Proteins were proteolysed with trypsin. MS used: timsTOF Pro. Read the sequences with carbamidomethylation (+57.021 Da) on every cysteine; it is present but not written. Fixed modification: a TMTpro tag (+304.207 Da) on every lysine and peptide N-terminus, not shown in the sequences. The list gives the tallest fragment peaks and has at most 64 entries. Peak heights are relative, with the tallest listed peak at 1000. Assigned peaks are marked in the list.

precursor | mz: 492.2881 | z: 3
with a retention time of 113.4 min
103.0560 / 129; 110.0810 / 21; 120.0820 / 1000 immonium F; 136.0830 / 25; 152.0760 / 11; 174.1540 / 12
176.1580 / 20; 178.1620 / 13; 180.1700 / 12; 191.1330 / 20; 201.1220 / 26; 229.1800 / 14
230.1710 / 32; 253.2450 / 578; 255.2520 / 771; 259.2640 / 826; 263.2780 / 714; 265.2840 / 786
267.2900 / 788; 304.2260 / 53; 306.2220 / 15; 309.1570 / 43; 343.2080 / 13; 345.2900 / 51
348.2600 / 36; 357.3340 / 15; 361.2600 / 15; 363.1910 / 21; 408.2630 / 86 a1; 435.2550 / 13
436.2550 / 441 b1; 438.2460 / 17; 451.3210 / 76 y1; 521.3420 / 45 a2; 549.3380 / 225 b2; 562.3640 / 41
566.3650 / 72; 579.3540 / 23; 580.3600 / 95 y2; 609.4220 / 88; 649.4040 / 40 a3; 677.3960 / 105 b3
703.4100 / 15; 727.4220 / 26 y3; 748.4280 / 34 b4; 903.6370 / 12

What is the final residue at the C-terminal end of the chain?
Lysine, written K.

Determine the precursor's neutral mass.
1473.842 Da, obtained as 3 × (m/z − 1.00728).

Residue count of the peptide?
Residue count: 7.

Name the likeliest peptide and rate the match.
{"MLQAFEK": 0.99}

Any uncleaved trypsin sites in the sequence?
Missed cleavages: none.

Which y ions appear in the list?
y1, y2 and y3.